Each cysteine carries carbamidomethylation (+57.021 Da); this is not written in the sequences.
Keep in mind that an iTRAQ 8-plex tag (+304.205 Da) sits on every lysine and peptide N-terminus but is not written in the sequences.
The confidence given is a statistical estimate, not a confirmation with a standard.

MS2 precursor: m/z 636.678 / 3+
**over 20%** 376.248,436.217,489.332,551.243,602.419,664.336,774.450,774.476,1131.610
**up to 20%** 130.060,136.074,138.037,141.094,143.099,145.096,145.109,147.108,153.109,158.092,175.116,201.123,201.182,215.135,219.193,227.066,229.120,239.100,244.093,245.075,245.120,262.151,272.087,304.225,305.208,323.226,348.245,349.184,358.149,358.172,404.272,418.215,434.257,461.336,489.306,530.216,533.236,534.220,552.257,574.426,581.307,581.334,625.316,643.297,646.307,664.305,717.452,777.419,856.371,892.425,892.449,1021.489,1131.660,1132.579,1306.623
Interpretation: ALIN(deam)GLEDILN(deam)SSSR, 0.99
Modifications: deamidation on N4 and deamidation on N11
Calculated monoisotopic mass: 1907.0154 Da
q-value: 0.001
Observed mass: 1907.012 Da
Order not fixed by the main ion series: none
Fragment matches:
ion	m/z
b1	376.248
y5	551.243
y4	436.217
b2	489.332
y6	664.336
b3	602.419
b8	1131.610
b5	774.476
a2	461.336
y1	175.116
y5-NH3	534.220
b4	717.452
int(IN(deam)-CO)	201.123
y1-NH3	158.092
int(IN(deam))	229.120
y9	1021.489
y8	892.449
a3	574.426
y5-H2O	533.236
y3	349.184
y6-H2O	646.307
int(ED-H2O)	227.066
y2	262.151
int(ED)	245.075
y2-NH3	245.120
y12	1306.623
y7	777.419

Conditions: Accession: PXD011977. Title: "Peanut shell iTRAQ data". Organism(s): Arachis hypogaea. The sample: run type: fraction series; material: shell; extract: high-pH reversed-phase peptide fraction; itraq channels: mixed treatment conditions. Digestion was done with trypsin. Which instrument? TripleTOF 5600.